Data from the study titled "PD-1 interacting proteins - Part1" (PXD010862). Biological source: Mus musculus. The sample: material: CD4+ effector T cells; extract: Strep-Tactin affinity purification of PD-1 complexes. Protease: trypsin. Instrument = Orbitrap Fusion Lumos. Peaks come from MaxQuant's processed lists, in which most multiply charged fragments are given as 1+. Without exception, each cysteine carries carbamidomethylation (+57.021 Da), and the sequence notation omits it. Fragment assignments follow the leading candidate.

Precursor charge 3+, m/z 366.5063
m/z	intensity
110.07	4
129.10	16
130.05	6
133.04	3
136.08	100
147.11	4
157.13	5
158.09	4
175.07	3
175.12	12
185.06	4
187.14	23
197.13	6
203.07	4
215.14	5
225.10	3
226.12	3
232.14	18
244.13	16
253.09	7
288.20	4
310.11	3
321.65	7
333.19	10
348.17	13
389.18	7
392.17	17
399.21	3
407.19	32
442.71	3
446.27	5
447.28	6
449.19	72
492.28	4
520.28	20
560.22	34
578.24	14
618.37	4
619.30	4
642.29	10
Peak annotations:
mz,ion
175.12,y1 +R
232.14,y2 +G
392.17,y3 +C
449.19,y4 +G
225.10,y4++
578.24,y5 +E
244.13,b2 +KD
407.19,b3 +Y
520.28,b4 +L
158.09,y1-NH3
560.22,y5-H2O
226.12,b2-H2O
389.18,b3-H2O
492.28,a4
133.04,C(cam) immonium
136.08,Y immonium
Likeliest peptide: KDYLEGCGR, very strong
PTMs: only the fixed ones; Error: -0.1 ppm; Share of listed intensity explained: 69%; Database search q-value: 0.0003; Protein match: Phostensin (Ppp1r18, Q8BQ30); Location: 270-278; Organism: Mus musculus; Precursor neutral mass: 1096.497 Da; Stretches of unproven order: K1-D2